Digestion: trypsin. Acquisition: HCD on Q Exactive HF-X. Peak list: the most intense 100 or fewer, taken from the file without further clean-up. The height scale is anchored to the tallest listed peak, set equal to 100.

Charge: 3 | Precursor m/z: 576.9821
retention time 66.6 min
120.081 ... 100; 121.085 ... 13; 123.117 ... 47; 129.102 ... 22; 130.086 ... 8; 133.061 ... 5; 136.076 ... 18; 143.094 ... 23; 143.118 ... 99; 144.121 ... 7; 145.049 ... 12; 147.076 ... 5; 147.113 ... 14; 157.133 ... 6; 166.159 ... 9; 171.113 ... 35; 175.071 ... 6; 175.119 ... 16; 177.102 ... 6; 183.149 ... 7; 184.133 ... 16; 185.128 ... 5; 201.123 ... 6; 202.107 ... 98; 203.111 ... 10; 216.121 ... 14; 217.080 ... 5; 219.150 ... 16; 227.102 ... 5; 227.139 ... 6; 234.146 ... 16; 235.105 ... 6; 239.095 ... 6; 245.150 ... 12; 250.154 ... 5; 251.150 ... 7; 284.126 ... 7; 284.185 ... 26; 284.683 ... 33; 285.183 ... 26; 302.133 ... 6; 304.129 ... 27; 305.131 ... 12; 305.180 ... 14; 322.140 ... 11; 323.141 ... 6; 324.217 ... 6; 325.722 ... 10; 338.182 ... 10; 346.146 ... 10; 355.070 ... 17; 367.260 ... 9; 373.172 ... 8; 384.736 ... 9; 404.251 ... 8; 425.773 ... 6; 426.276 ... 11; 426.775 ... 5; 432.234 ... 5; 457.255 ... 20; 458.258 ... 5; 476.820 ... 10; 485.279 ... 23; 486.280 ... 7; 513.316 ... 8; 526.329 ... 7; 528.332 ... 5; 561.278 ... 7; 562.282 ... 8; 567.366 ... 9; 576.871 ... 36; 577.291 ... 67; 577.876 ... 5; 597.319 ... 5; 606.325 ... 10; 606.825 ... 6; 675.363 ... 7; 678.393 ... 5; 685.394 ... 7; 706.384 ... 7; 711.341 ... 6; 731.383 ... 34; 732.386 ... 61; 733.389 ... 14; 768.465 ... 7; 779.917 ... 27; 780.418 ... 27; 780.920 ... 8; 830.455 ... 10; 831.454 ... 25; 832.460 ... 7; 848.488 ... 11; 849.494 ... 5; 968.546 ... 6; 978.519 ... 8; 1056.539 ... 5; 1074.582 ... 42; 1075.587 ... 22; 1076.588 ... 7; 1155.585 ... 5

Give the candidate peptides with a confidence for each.
1. AVFSLHPEPFTVVASK (99%)

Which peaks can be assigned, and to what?
Imm-F: 120.081
Imm-F isotope: 121.085
y1-H2O: 129.102
y1-NH3: 130.086
a2: 143.118
a2 isotope: 144.121
y1: 147.113
b2: 171.113
y2: 234.146
y3: 305.180
int. SLH: 338.182
y4: 404.251
y11-H2O++: 597.319
y11++: 606.325
y11++ isotope: 606.825
y13++: 706.384
y14++: 779.917
y14++ isotope: 780.418
y14++ 2nd isotope: 780.920
y8-NH3: 831.454
y8-NH3 isotope: 832.460
y8: 848.488
y8 isotope: 849.494
y10: 1074.582
y10 isotope: 1075.587
y10 2nd isotope: 1076.588